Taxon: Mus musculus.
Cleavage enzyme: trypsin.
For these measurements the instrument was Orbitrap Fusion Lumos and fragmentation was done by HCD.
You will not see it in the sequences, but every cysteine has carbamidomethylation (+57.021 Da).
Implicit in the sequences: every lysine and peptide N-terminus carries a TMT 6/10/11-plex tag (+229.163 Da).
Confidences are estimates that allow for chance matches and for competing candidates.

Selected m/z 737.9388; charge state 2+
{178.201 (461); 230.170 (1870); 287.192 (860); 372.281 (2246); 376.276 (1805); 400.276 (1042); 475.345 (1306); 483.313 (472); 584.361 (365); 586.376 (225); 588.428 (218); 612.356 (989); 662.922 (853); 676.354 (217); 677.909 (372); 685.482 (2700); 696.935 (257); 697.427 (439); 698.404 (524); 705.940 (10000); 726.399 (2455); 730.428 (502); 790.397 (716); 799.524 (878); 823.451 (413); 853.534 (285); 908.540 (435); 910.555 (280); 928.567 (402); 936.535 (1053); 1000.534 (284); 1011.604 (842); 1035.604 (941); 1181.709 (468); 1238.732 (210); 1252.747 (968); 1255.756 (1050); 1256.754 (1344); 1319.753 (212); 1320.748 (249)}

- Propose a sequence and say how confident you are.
  GIM(ox)ENPIVK [very strong, 99%]

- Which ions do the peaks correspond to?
  whole tag 230.170 | b1 287.192 | a2 372.281 | y1 376.276 | b2 400.276 | y2 475.345 | b3-64 483.313 | y3 588.428 | b4-64 612.356 | b4 676.354 | y4 685.482 | precursor-64^2 705.940 | b5-64 726.399 | b5 790.397 | y5 799.524 | b6-64 823.451 | y6-18 910.555 | y6 928.567 | b7-64 936.535 | b7 1000.534 | y7-64 1011.604 | b8-64 1035.604

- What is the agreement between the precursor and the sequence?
  theoretical_mz=737.9388; error=0.0 ppm.

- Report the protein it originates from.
  Protein PALS2 (Pals2, Q9JLB0), residues 27 to 35.